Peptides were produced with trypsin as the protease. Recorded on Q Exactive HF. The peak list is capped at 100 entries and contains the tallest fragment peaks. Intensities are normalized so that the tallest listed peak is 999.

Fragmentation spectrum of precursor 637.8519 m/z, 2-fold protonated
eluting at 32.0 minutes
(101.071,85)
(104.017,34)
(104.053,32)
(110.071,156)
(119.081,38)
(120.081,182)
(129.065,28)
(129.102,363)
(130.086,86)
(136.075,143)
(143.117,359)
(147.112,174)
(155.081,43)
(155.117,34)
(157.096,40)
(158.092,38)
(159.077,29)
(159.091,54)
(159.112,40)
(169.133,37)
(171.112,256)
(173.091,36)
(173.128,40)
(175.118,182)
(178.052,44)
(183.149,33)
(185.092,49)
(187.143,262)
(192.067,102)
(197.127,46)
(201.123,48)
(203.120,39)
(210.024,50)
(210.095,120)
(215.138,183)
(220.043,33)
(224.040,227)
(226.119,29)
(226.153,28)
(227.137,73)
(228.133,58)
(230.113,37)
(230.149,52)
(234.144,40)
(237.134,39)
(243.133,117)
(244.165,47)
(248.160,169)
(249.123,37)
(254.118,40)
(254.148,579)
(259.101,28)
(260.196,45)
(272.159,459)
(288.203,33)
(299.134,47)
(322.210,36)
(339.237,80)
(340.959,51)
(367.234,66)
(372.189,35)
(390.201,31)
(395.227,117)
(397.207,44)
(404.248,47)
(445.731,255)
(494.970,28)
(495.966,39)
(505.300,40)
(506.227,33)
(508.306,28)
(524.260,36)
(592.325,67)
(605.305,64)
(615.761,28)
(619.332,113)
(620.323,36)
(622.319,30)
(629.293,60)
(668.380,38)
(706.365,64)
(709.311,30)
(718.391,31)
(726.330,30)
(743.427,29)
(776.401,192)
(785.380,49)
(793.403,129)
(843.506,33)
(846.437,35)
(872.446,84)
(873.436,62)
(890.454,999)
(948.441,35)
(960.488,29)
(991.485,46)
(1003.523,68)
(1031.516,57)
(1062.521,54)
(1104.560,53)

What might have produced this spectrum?
GITLPSNSTGSLK - high

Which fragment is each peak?
y1-H2O 129.10; y1-NH3 130.09; a2 143.12; y1 147.11; int PS-CO 157.10; int TG 159.08; b2 171.11; int SL-CO 173.13; int PS 185.09; int IT-CO 187.14; int IT-H2O 197.13; int SL 201.12; int IT 215.14; a3 244.17; b3-H2O 254.15; y2 260.20; b3 272.16; int PSN 299.13; b4-H2O 367.23; y8²⁺ 397.21; y4 404.25; y9²⁺ 445.73; y5 505.30; y6 592.33; y7 706.37; y8 793.40; y9-H2O 872.45; y9-NH3 873.44; y9 890.45

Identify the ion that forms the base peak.
At m/z 890.454 the ion is y9, which denotes the last 9 residues (PSNSTGSLK), charge 1+.

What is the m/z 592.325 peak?
The ion observed at m/z 592.325 is y6. It represents the last 6 residues (STGSLK), charge 1+.

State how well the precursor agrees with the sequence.
Since the calculated m/z is 637.8512, the error works out to +1.1 ppm.

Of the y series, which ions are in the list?
y1, y2, y4, y5, y6, y7, y8 and y9.